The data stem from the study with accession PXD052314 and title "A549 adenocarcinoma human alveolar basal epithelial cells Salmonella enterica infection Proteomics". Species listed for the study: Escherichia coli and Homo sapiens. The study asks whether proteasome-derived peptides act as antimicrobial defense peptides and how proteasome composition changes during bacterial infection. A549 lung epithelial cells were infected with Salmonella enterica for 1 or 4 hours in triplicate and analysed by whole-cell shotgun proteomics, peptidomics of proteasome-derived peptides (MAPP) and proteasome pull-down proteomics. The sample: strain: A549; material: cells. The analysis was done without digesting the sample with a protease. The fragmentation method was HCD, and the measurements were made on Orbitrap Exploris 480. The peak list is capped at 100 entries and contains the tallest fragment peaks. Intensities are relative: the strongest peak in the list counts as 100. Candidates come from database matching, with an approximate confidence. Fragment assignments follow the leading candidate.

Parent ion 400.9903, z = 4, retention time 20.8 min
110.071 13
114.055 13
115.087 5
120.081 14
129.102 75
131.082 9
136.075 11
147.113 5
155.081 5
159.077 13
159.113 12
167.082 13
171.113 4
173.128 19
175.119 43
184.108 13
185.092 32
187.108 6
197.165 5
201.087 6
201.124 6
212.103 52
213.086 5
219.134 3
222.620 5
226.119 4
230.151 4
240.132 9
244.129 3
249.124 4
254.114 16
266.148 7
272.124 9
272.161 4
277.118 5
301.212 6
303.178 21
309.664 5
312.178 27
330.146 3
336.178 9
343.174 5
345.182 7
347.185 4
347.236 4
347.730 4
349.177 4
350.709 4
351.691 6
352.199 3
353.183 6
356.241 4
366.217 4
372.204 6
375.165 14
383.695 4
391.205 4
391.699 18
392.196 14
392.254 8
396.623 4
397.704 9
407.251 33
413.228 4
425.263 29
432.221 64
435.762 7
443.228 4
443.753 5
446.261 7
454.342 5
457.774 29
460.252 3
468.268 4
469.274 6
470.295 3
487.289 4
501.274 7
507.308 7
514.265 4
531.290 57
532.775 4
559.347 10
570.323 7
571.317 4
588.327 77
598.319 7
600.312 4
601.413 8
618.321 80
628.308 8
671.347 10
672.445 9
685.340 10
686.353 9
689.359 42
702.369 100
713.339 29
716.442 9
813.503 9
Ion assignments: {"159.113": "y3²⁺ +KGL", "601.413": "y5 +KR", "301.212": "y5²⁺", "716.442": "y6 +D", "813.503": "y7 +P", "407.251": "y7²⁺", "457.774": "y8²⁺ +T", "507.308": "y9²⁺ +V", "201.124": "b2 +SL", "487.289": "b5 +KGT", "171.113": "y2-H2O", "469.274": "b5-H2O", "570.323": "b6-H2O", "571.317": "b6-NH3", "173.128": "a2"}
Candidates:
  SLKGTTVTPDKRKGL (very strong)
Chemical formula: C69H125N21O22; Monoisotopic mass: 1599.9308 Da; Error: +0.8 ppm; Explained intensity: 12%; Protein: Proteasomal ubiquitin receptor ADRM1 (ADRM1, Q16186); Protein positions: 32-46; Observed mass: 1599.932 Da; Residues whose order the peaks leave open: S1-L2, K3-T5, K11-R12, K13-L15